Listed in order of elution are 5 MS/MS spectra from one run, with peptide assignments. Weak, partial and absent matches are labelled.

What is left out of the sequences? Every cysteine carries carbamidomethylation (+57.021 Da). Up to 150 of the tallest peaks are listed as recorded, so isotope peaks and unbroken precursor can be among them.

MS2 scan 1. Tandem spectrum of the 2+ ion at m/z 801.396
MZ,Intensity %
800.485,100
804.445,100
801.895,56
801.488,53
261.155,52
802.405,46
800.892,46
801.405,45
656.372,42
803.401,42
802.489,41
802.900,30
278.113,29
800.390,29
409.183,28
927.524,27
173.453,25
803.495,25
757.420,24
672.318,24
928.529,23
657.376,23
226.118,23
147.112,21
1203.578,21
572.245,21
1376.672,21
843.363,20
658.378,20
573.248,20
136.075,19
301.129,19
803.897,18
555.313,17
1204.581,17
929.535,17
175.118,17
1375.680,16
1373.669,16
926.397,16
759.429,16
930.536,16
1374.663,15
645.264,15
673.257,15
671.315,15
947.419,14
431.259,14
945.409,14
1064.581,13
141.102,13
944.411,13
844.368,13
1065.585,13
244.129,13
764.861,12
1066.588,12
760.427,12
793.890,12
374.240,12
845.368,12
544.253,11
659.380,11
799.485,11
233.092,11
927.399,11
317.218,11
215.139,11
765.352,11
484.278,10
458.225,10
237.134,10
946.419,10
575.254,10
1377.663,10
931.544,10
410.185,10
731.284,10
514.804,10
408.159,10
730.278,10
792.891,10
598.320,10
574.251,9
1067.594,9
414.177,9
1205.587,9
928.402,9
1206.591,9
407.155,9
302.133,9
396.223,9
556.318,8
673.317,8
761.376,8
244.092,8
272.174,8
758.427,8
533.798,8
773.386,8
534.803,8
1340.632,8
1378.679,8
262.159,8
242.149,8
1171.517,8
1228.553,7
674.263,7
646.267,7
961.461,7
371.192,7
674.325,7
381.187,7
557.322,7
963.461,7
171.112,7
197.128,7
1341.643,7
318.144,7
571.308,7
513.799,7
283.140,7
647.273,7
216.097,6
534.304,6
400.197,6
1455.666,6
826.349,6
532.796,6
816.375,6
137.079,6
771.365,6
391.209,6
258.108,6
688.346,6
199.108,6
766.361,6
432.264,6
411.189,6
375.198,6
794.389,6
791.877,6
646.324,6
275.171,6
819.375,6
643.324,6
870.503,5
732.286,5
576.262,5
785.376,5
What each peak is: 136.075 is imm Y, 147.112 is y1, 244.129 is y2-NH3, 261.155 is y2, 262.159 is y2 iso1, 278.113 is b2, 283.140 is int PQG, 374.240 is y3, 396.223 is int PQGL, 407.155 is b3, 431.259 is y4, 432.264 is y4 iso1, 532.796 is y10++, 645.264 is a5, 646.267 is a5 iso1, 647.273 is a5 iso2, 656.372 is y6, 657.376 is y6 iso1, 658.378 is y6 iso2, 659.380 is y6 iso3, 673.257 is b5, 674.263 is b5 iso1, 730.278 is b6, 731.284 is b6 iso1, 732.286 is b6 iso2, 757.420 is y7, 758.427 is y7 iso1, 759.429 is y7 iso2, 760.427 is y7 iso3, 791.877 is parent-NH3++, 800.390 is parent++, 800.892 is parent++ iso1, 843.363 is b7, 844.368 is b7 iso1, 845.368 is b7 iso2, 870.503 is y8, 926.397 is b8-H2O, 927.399 is b8-H2O iso1, 927.524 is y9, 928.402 is b8-H2O iso2, 928.529 is y9 iso1, 929.535 is y9 iso2, 930.536 is y9 iso3, 944.411 is b8, 945.409 is b8 iso1, 946.419 is b8 iso2, 1064.581 is y10, 1065.585 is y10 iso1, 1066.588 is y10 iso2, 1067.594 is y10 iso3
Peptide call: YNEEHGITPQGLNK via the M+2 peak
Certainty: very high
Calculated monoisotopic mass: 1598.7689 Da
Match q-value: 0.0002

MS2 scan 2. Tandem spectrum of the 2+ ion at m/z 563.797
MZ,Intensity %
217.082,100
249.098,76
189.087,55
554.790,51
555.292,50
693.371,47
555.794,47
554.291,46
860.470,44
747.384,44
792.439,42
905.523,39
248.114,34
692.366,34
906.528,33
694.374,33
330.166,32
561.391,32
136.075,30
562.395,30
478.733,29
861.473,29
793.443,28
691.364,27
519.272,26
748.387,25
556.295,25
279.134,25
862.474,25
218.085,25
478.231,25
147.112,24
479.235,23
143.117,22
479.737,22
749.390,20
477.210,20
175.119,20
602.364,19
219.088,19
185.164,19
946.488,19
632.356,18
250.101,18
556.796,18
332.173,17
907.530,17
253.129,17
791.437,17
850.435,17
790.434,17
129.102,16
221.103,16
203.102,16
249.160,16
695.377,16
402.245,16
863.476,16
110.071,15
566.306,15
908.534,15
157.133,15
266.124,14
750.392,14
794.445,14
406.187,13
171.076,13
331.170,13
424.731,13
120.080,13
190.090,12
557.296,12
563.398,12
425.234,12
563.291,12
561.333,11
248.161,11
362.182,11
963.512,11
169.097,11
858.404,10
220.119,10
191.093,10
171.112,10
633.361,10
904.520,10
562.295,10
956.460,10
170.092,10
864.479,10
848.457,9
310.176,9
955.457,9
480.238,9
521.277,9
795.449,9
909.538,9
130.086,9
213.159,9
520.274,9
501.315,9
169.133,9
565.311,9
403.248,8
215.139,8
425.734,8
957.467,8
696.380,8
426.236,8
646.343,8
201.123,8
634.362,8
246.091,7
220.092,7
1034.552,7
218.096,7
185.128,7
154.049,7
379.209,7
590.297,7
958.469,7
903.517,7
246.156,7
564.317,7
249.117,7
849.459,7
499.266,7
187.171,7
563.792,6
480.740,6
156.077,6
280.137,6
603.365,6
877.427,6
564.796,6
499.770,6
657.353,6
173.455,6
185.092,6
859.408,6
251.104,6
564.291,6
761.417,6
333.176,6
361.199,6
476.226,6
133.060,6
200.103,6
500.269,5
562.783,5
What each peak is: 110.071 is imm H, 175.119 is y1, 246.156 is y2, 248.114 is b2-H2O, 249.098 is b2-NH3, 249.117 is b2-H2O iso1, 250.101 is b2-NH3 iso1, 251.104 is b2-NH3 iso2, 266.124 is b2, 361.199 is b3-H2O, 362.182 is b3-NH3, 379.209 is b3, 406.187 is y3, 476.226 is b4-H2O, 477.210 is b4-NH3, 499.266 is y8++, 499.770 is y8++ iso1, 500.269 is y8++ iso2, 519.272 is y4, 520.274 is y4 iso1, 554.291 is parent-H2O++, 554.790 is parent-H2O++ iso1, 555.292 is parent-H2O++ iso2, 555.794 is parent-H2O++ iso3, 590.297 is b5-NH3, 632.356 is y5, 633.361 is y5 iso1, 634.362 is y5 iso2, 747.384 is y6, 748.387 is y6 iso1, 749.390 is y6 iso2, 750.392 is y6 iso3, 860.470 is y7, 861.473 is y7 iso1, 862.474 is y7 iso2, 863.476 is y7 iso3
Peptide call: QHIDILCAR via the M+1 peak
Certainty: very high
Calculated monoisotopic mass: 1124.5761 Da
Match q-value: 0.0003

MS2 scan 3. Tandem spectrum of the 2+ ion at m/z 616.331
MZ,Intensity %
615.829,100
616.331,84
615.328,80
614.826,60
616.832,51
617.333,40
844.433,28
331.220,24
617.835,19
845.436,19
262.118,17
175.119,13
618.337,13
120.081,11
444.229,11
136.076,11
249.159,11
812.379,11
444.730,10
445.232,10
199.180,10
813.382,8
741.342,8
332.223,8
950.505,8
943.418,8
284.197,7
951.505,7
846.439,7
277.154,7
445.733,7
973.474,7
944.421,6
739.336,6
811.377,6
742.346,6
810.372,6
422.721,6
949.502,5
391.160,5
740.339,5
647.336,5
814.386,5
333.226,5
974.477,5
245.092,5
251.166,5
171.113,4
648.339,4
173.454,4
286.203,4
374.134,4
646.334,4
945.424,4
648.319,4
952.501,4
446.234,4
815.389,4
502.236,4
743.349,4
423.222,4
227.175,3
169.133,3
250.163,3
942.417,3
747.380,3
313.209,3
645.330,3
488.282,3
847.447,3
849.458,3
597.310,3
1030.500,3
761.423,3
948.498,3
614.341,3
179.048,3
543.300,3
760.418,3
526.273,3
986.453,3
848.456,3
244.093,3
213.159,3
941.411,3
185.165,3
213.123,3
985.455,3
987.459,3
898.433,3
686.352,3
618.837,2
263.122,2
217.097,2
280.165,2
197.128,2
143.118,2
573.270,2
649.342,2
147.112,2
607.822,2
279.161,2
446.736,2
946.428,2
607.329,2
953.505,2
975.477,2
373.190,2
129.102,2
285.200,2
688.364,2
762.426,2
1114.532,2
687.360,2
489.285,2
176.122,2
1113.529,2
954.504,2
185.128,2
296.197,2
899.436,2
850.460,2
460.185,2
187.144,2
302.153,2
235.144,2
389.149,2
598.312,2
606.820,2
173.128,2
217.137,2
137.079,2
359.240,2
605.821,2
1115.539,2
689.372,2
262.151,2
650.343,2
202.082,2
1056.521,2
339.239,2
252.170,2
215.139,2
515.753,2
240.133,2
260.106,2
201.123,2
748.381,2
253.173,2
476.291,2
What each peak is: none
Peptide call: not identified

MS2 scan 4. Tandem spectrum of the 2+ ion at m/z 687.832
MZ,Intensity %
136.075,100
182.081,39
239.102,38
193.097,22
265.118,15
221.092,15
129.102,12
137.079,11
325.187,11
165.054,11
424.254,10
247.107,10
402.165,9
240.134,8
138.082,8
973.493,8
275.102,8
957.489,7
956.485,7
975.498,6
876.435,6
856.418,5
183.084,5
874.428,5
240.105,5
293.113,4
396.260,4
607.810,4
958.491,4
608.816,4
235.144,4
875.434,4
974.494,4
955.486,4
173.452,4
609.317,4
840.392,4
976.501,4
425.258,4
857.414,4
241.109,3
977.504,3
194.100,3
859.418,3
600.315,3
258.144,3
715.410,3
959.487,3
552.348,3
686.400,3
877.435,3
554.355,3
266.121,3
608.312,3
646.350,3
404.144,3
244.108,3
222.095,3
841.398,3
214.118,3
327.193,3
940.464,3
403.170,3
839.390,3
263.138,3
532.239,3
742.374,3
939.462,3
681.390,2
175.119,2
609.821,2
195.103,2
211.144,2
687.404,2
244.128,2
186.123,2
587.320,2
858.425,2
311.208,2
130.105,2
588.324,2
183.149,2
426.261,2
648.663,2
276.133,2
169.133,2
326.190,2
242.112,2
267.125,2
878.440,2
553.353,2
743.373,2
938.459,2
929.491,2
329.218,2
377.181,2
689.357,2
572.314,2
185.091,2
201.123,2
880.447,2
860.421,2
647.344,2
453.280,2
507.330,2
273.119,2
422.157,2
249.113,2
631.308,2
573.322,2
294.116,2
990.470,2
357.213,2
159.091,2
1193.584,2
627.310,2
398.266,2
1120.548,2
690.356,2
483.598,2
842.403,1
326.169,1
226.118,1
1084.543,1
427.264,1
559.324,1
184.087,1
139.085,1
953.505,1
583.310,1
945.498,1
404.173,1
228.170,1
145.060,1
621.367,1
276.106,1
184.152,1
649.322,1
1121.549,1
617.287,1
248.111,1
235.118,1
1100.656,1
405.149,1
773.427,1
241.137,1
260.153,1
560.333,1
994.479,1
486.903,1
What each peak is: 136.075 is imm Y, 137.079 is imm Y iso1, 182.081 is y1, 183.084 is y1 iso1, 183.149 is int PL-CO, 184.087 is y1 iso2, 186.123 is int NV-CO, 211.144 is int PL, 214.118 is int NV, 221.092 is y2-H2O, 222.095 is y2-H2O iso1, 235.144 is int VY-CO, 239.102 is y2, 240.105 is y2 iso1, 240.134 is int EK-H2O, 241.137 is int EK-H2O iso1, 258.144 is int EK, 263.138 is int VY, 265.118 is a2, 266.121 is a2 iso1, 275.102 is b2-H2O, 276.106 is b2-H2O iso1, 293.113 is b2, 294.116 is b2 iso1, 325.187 is int PLN, 326.190 is int PLN iso1, 377.181 is int NVY, 402.165 is y3, 403.170 is y3 iso1, 404.144 is b3-H2O, 404.173 is y3 iso2, 405.149 is b3-H2O iso1, 422.157 is b3, 424.254 is int PLNV, 425.258 is int PLNV iso1, 426.261 is int PLNV iso2, 453.280 is int KPLN, 532.239 is b4-H2O, 587.320 is int PLNVY, 742.374 is b6-H2O, 743.373 is b6-H2O iso1, 856.418 is b7-H2O, 857.414 is b7-H2O iso1, 858.425 is b7-H2O iso2, 874.428 is b7, 875.434 is b7 iso1, 945.498 is a8, 953.505 is y8, 955.486 is b8-H2O, 973.493 is b8, 974.494 is b8 iso1, 1193.584 is b10
Peptide call: EYEKPLNVYGY
Certainty: very high
Calculated monoisotopic mass: 1373.6503 Da
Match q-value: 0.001

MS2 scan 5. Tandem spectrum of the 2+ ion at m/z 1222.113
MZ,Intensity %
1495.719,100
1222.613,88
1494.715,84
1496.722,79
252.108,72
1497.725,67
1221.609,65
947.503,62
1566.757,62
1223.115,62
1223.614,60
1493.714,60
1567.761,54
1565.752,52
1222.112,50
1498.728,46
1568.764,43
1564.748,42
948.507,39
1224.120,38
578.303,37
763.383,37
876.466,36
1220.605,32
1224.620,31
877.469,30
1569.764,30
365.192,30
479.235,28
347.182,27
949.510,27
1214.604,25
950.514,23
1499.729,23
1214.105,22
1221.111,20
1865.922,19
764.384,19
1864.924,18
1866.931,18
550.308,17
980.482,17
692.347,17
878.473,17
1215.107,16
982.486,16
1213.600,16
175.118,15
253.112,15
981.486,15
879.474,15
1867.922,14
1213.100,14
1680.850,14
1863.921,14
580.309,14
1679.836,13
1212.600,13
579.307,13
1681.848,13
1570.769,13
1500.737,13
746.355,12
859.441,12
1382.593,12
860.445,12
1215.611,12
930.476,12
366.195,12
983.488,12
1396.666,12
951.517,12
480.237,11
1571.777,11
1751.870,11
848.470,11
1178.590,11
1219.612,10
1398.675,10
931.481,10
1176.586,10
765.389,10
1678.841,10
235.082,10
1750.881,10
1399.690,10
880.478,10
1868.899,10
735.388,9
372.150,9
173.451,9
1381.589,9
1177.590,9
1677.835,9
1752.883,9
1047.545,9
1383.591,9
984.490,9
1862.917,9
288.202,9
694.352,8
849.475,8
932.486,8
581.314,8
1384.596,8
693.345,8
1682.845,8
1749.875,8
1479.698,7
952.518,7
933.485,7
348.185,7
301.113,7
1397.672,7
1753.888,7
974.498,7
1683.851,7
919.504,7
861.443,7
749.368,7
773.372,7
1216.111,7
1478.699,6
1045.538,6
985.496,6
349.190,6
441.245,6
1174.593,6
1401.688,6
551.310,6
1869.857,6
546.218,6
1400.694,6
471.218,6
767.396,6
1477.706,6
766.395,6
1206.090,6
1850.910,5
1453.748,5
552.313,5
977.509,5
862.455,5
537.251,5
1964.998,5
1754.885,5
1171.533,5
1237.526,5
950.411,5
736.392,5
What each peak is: 175.118 is y1, 235.082 is b2-NH3, 252.108 is b2, 253.112 is b2 iso1, 288.202 is y2, 347.182 is b3-H2O, 348.185 is b3-H2O iso1, 365.192 is b3, 366.195 is b3 iso1, 441.245 is int NINV, 479.235 is b4, 480.237 is b4 iso1, 550.308 is a5, 551.310 is a5 iso1, 552.313 is a5 iso2, 578.303 is b5, 579.307 is b5 iso1, 580.309 is b5 iso2, 581.314 is b5 iso3, 692.347 is b6, 693.345 is b6 iso1, 694.352 is b6 iso2, 735.388 is a7, 736.392 is a7 iso1, 746.355 is b7-NH3, 763.383 is b7, 764.384 is b7 iso1, 765.389 is b7 iso2, 766.395 is b7 iso3, 848.470 is a8, 849.475 is a8 iso1, 859.441 is b8-NH3, 860.445 is b8-NH3 iso1, 861.443 is b8-NH3 iso2, 862.455 is b8-NH3 iso3, 876.466 is b8, 877.469 is b8 iso1, 878.473 is b8 iso2, 879.474 is b8 iso3, 919.504 is a9, 930.476 is b9-NH3, 931.481 is b9-NH3 iso1, 932.486 is b9-NH3 iso2, 933.485 is b9-NH3 iso3, 947.503 is b9, 948.507 is b9 iso1, 949.510 is b9 iso2, 950.514 is b9 iso3, 974.498 is y8, 1045.538 is y9, 1176.586 is y10, 1177.590 is y10 iso1, 1178.590 is y10 iso2, 1220.605 is parent++, 1221.111 is parent++ iso1, 1221.609 is parent++ iso2, 1222.112 is parent++ iso3, 1396.666 is y12, 1397.672 is y12 iso1, 1398.675 is y12 iso2, 1493.714 is y13, 1494.715 is y13 iso1, 1495.719 is y13 iso2, 1496.722 is y13 iso3, 1564.748 is y14, 1565.752 is y14 iso1, 1566.757 is y14 iso2, 1567.761 is y14 iso3, 1677.835 is y15, 1678.841 is y15 iso1, 1679.836 is y15 iso2, 1680.850 is y15 iso3, 1862.917 is y17, 1863.921 is y17 iso1, 1864.924 is y17 iso2, 1865.922 is y17 iso3
Peptide call: HNINVNAIAPGYMATNNTQQLR via the M+3 peak
Certainty: very high
Calculated monoisotopic mass: 2439.2077 Da
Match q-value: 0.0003

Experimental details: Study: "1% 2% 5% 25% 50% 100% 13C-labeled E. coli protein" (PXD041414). Source organism: Escherichia coli. Sample details: material: cells; medium: M9 minimal medium with glucose; extract: TCA-acetone protein extract, FASP tryptic digest; treatment: 13C-glucose labelling; dose: 5% 13C atom abundance. Protein cleavage by trypsin. The instrument in this experiment was Orbitrap Fusion; ions were fragmented by HCD.